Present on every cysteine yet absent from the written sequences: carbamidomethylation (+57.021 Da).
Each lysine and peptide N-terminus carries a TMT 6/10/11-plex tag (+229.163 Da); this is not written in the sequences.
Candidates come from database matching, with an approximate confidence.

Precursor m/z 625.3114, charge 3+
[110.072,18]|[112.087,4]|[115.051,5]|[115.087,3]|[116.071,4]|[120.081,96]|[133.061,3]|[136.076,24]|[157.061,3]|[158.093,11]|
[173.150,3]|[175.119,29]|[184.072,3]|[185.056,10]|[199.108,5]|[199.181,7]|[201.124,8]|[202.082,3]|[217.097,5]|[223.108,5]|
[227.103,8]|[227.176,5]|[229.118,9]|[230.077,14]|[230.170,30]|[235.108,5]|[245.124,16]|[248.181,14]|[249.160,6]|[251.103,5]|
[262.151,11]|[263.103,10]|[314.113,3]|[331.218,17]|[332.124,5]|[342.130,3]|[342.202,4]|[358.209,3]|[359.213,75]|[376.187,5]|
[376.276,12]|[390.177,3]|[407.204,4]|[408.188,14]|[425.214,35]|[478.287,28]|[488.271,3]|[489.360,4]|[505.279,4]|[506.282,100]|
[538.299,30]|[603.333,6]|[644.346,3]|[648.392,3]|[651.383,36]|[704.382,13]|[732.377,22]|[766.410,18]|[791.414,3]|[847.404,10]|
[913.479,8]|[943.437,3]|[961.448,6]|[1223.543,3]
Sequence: EFPEN[Deamidated]NFDLIYSR, fairly high, 95%
Molecular formula: C83[13C]4H125N18[15N]O27 | Error: +1.4 ppm | Bonds covered: 12 of 12 | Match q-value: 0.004 | Order not fixed by the main ion series: none
Peak labels: b2 506.28; immonium F 120.08; b1 359.21; y5 651.38; y3 425.21; y4 538.30; cleaved tag 230.17; y1 175.12; a2 478.29; immonium Y 136.08; b4 732.38; y6 766.41; a1 331.22; y2-NH3 245.12; y3-NH3 408.19; int N[Deamidated]N 230.08; a4 704.38; y2 262.15; y1-NH3 158.09; int FD 263.10; b5 847.40; int DL 229.12; y7 913.48; int DL-CO 201.12; int PE 227.10; int LI-CO 199.18; b6 961.45; b3 603.33; int PE-CO 199.11; int FDL 376.19; int YS 251.10; int LI 227.18; int YS-CO 223.11; int FD-CO 235.11; int DLI 342.20; immonium R-NH3 112.09; y3-H2O 407.20; int PEN[Deamidated] 342.13; b2-H2O 488.27; int N[Deamidated]N-CO 202.08; b6-H2O 943.44; b8 1223.54

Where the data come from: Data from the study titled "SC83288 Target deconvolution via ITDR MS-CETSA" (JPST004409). The specimen is from Plasmodium falciparum. The sample: run type: fraction series; material: live cells; treatment: SC83288 dose series and vehicle (DMSO); thermal challenge temperature: 37 °C; TMT channels: 10-point SC83288 concentration range and DMSO; fraction: 8. Cleaved with trypsin. Peptides were fragmented with HCD and the spectra were recorded on Q Exactive.